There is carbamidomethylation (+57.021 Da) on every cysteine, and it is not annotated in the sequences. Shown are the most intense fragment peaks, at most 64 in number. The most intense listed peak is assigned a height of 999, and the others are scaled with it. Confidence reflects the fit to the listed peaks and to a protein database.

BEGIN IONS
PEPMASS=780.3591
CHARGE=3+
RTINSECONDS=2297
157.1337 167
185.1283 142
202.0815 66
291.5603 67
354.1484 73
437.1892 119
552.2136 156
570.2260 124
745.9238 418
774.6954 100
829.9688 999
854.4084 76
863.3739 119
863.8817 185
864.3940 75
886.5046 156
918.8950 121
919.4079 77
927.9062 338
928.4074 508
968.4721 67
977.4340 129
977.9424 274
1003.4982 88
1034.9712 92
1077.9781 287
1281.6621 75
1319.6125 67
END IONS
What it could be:
- ALSNVEEDYWEWHAFDTVK (90%)
Molecular formula: C108H147N25O34
Precursor mass error: +0.5 ppm
Precursor neutral mass: 2338.055 Da
Termini: one end was not made by the enzyme
Peak annotations:
928.4074  y14²⁺ M+1
927.9062  y14²⁺
1077.9781  y17²⁺
977.9424  y15²⁺ M+1
863.8817  y13²⁺ M+1
157.1337  a2
185.1283  b2
977.4340  y15²⁺
918.8950  y14-H2O²⁺
863.3739  y13²⁺
774.6954  p-NH3³⁺
1003.4982  y8

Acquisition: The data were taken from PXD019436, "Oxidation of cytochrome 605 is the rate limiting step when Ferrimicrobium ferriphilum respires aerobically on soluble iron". Organism(s): Ferrimicrobium acidiphilum DSM 19497. Recorded for this sample: strain: DSM 19497; material: cells. The peptides result from digestion with trypsin. Which instrument and fragmentation? Orbitrap Fusion and HCD.